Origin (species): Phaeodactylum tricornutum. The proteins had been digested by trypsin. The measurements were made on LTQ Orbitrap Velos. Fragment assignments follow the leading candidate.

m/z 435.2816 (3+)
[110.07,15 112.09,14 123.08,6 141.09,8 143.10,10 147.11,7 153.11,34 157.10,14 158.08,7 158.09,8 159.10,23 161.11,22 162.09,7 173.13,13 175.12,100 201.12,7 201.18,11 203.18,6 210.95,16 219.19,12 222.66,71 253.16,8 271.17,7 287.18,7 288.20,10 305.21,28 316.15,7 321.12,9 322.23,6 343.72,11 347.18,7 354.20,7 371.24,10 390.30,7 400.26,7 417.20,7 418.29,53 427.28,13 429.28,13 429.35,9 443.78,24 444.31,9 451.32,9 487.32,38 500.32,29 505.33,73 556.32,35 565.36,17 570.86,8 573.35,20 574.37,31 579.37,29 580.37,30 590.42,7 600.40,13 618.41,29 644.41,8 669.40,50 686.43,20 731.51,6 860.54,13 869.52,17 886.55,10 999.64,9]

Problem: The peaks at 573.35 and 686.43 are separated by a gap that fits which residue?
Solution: Gap of 113.08 observed, consistent with residue mass 113.08 for leucine or isoleucine (L/I).

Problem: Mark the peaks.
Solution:
| m/z | ion |
|---|---|
| 112.09 | imm(R-NH3) |
| 158.09 | y1-NH3 |
| 173.13 | internal SI-CO |
| 175.12 | y1 |
| 201.12 | internal SI |
| 222.66 | y3(2+) |
| 287.18 | y4(2+) |
| 343.72 | y5(2+) |
| 390.30 | a1 |
| 400.26 | y6(2+) |
| 418.29 | b1 |
| 427.28 | y3-NH3 |
| 429.28 | precursor-H2O(3+) |
| 443.78 | y7(2+) |
| 444.31 | y3 |
| 487.32 | b2-H2O |
| 505.33 | b2 |
| 556.32 | y4-NH3 |
| 565.36 | b7(2+) |
| 573.35 | y4 |
| 590.42 | a3 |
| 600.40 | b3-H2O |
| 618.41 | b3 |
| 669.40 | y5-NH3 |
| 686.43 | y5 |
| 731.51 | b4 |
| 860.54 | b5 |
| 869.52 | y7-NH3 |
| 886.55 | y7 |

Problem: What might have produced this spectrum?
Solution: [iTRAQ8plex]-ISILELRR
Confidence in the match: 0.99
Next best: -